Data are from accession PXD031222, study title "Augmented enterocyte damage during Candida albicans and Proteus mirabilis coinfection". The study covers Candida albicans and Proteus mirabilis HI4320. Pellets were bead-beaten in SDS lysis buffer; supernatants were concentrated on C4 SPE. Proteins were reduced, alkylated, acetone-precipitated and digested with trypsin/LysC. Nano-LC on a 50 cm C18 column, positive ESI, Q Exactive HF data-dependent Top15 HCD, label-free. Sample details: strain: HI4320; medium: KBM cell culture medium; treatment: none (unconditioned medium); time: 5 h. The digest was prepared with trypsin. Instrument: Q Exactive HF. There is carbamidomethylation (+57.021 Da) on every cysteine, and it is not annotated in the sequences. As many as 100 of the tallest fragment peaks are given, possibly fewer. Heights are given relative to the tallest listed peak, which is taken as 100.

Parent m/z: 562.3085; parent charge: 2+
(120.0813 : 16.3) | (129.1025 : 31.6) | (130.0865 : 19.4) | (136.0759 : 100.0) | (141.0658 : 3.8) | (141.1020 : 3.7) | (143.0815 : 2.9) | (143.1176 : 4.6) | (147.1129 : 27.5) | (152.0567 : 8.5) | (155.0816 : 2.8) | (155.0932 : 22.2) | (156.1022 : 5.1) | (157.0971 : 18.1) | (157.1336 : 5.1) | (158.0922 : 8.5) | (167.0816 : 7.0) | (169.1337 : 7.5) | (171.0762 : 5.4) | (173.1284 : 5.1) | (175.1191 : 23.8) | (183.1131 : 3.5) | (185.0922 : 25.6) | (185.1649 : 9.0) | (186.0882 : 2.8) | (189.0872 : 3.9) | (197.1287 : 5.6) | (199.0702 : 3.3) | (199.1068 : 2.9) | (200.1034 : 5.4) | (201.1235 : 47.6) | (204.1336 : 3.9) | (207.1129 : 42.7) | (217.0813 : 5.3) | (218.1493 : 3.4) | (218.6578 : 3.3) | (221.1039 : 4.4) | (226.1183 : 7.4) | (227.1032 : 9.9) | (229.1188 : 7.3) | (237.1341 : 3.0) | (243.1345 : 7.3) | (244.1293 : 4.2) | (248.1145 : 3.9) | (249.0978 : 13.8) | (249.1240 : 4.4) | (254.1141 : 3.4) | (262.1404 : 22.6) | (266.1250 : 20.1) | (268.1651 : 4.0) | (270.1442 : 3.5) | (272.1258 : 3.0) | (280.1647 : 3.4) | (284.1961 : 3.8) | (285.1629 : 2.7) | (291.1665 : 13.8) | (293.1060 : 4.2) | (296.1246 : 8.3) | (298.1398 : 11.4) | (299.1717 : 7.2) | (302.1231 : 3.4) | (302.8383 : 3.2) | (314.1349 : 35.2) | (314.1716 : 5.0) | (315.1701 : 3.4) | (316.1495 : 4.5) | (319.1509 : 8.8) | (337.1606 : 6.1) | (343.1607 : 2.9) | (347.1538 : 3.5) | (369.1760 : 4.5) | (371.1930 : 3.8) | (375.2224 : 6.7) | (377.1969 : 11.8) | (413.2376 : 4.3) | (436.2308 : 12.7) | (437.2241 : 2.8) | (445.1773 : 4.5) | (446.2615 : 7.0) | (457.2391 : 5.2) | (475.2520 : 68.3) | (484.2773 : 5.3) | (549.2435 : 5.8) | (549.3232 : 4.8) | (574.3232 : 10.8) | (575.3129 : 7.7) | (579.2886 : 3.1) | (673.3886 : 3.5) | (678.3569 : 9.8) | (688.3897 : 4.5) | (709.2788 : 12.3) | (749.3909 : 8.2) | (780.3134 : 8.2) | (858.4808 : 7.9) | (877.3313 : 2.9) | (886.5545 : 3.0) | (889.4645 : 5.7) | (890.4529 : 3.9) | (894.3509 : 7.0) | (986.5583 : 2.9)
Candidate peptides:
1. HQAVIEAIDK (99%)
PTMs: none; Formula: C49H82N14O16; Calculated mass: 1122.6033 Da; Precursor error: -0.8 ppm; Intensity explained: 23%; Bonds covered: 9 of 9; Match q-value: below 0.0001; Protein match: RecBCD enzyme subunit RecB (recB, B4F2F7); Position in protein: 228-237; Species: Proteus mirabilis
Peaks accounted for: 129.1025: y1-18, 147.1129: y1, 262.1404: y2, 266.1250: b2, 130.0865: y1-17, 249.0978: b2-17, 436.2308: b4, 678.3569: b6, 319.1509: b3-18, 749.3909: b7, 858.4808: y8, 575.3129: y5, 446.2615: y4, 375.2224: y3, 337.1606: b3, 549.3232: b5, 688.3897: y6, 244.1293: y2-18, 248.1145: b2-18, 986.5583: y9
Apparently also in the isolation window: AYNTVVPSSGK [z=2] - 204.1336: y2, 291.1665: y3, 475.2520: y5, 574.3232: y6, 673.3886: y7